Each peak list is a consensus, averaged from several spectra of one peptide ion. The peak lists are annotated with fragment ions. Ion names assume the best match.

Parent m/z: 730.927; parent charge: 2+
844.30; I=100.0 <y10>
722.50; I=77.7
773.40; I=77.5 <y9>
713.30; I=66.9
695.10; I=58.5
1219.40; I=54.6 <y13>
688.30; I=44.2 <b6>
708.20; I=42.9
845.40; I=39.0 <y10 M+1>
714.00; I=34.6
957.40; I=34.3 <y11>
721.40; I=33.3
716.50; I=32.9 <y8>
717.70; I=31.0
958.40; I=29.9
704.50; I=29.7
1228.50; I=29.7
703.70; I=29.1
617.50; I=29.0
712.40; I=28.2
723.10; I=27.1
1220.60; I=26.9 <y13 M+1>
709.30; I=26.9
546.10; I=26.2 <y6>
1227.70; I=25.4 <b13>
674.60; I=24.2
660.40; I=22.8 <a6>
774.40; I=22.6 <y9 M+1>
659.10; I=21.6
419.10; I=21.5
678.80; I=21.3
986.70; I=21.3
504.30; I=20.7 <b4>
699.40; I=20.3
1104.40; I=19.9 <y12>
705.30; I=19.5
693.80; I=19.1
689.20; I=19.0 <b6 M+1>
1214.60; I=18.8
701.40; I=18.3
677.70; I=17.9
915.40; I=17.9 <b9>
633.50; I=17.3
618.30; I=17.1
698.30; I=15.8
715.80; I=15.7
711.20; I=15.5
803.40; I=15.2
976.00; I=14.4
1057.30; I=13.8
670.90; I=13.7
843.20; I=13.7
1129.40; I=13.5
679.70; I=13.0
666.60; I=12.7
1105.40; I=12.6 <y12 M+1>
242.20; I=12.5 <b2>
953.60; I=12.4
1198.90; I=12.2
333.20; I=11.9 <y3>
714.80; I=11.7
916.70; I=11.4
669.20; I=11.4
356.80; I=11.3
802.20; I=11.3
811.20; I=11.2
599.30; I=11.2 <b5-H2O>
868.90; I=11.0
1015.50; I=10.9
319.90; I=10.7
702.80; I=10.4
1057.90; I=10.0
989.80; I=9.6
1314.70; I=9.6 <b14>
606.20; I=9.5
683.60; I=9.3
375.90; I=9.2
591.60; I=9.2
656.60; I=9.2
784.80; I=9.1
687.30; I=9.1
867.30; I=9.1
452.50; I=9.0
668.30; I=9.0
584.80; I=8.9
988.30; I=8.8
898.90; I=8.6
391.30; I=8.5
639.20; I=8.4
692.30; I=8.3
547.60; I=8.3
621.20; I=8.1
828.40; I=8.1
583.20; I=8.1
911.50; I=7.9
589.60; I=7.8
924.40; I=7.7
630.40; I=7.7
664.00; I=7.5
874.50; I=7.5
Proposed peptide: LKDFLAGGIAAAVSK 99%
Modifications: none | Theoretical neutral mass: 1459.8399 Da | Cleavages seen: 10 of 14 | Protein's organism: Rattus norvegicus | Order taken from the database: L1-K2, G8-I9

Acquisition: Sample from Rattus norvegicus. The method of fragmentation was CID. MS2 resolution: low (0.5 m/z tolerance).